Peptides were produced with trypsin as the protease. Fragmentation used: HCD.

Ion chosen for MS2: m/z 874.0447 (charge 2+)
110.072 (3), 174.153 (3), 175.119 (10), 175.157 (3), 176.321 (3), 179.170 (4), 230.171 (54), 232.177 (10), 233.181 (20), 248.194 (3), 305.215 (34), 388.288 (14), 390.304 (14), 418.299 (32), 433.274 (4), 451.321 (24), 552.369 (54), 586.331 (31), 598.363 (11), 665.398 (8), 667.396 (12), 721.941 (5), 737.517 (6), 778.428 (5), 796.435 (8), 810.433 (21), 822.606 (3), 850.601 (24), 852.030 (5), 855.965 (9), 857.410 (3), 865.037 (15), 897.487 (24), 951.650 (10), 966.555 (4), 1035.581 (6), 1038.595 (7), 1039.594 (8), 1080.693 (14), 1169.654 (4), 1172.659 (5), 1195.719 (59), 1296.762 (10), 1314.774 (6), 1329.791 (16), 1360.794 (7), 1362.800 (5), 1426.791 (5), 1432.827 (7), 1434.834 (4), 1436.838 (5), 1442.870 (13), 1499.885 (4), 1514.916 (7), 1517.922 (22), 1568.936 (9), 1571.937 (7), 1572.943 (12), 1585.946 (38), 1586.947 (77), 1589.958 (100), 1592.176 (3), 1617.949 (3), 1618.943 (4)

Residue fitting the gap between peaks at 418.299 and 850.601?
For a gap of 432.302, the match is lysine (K) with a TMTpro tag, with residue mass 432.302.

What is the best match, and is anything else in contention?
1. (tmtpro)-IK(tmtpro)TEDTK(tmtpro) (secure, 99%)

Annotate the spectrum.
451.321: y1 | 552.369: y2 | 667.396: y3 | 796.435: y4 | 897.487: y5 | 1329.791: y6 | 665.398: y6(2+) | 418.299: b1 | 850.601: b2 | 951.650: b3 | 1080.693: b4 | 1195.719: b5 | 598.363: b5(2+) | 1296.762: b6 | 778.428: y4-18 | 390.304: a1 | 822.606: a2 | 865.037: precursor-18(2+) | 305.215: cleaved tag

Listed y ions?
y1, y2, y3, y4, y5 and y6.